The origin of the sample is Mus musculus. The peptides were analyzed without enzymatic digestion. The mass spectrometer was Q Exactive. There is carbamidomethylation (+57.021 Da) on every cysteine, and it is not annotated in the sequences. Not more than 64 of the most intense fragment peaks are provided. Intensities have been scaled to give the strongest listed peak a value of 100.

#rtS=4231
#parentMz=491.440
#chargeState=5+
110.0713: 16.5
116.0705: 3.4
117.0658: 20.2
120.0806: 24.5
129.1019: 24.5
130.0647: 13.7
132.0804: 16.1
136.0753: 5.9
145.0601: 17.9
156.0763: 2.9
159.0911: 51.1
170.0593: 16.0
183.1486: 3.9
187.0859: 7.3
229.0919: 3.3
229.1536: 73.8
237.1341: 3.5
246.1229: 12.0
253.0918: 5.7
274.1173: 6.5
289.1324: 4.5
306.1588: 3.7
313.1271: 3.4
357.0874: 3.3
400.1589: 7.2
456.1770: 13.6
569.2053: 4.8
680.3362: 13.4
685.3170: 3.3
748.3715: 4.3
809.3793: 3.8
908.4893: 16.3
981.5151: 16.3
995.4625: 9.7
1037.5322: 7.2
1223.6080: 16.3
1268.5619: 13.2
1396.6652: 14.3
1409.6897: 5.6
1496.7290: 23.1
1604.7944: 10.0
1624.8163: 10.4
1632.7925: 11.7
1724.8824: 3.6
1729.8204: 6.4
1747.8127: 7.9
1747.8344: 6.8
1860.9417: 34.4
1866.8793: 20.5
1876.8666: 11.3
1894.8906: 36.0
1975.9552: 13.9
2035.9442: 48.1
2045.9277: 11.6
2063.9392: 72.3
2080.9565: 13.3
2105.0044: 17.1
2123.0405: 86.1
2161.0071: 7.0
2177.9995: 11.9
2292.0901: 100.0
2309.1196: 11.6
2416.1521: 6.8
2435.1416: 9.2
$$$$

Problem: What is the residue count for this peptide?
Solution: Residue count: 19.

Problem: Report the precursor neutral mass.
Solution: By the relation M = (m/z − 1.00728) × 5, M is 2452.164 Da.

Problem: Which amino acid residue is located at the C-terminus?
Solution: Leucine or isoleucine, written L/I.

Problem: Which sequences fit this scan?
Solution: GSWFDHVKSWWEKREEHPL
Match confidence: 99%

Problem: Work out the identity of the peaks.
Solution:
110.0713: imm H
117.0658: a2+
120.0806: imm F
145.0601: b2+
159.0911: imm W
229.1536: y2+
237.1341: int. HV
246.1229: int. SW-CO
253.0918: int. DH
274.1173: int. SW
313.1271: b3-H2O+
400.1589: int. FDH
908.4893: y7+
1037.5322: y8+
1223.6080: y9+
1409.6897: y10+
1496.7290: y11+
1624.8163: y12+
1860.9417: y14+
1975.9552: y15+
2123.0405: y16+
2292.0901: y17-NH3+
2309.1196: y17+

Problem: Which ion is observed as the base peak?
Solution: The peak at m/z 2292.0901 belongs to y17-NH3+, i.e. the last 17 residues (WFDHVKSWWEKREEHPL), charge 1+ after loss of ammonia.

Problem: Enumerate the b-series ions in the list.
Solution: b2.

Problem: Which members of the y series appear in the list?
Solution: y2, y7, y8, y9, y10, y11, y12, y14, y15, y16 and y17.

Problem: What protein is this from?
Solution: Sulfotransferase 1B1 (Sult1b1, Q9QWG7), residues 171 to 189.